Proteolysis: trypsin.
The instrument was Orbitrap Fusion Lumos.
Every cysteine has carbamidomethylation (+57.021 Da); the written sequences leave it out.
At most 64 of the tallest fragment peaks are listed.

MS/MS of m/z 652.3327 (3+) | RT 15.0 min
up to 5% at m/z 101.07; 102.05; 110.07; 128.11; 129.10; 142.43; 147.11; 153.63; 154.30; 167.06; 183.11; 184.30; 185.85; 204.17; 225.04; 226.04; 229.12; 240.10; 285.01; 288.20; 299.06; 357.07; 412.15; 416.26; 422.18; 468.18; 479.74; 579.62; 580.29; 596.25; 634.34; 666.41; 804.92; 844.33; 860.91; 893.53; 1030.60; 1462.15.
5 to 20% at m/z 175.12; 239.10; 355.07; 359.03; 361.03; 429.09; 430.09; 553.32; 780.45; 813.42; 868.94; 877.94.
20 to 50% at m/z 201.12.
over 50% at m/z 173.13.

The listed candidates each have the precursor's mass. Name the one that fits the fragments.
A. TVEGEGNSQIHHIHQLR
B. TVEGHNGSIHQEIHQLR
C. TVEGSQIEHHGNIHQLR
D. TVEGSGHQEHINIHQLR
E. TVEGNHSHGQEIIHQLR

Which one? D, TVEGSGHQEHINIHQLR. Count of matched b and y ions: 8 for A, 8 for B, 9 for C, 11 for D and 8 for E.

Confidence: very high, 99%
Matched peaks:
101.07  imm. Q
102.05  imm. E
110.07  imm. H
173.13  a2
175.12  y1
183.11  b2-18
201.12  b2
229.12  VE internal
288.20  y2
416.26  y3
553.32  y4
666.41  y5
780.45  y6
804.92  y14-17(2+)
813.42  y14(2+)
868.94  y15-18(2+)
877.94  y15(2+)
893.53  y7
1030.60  y8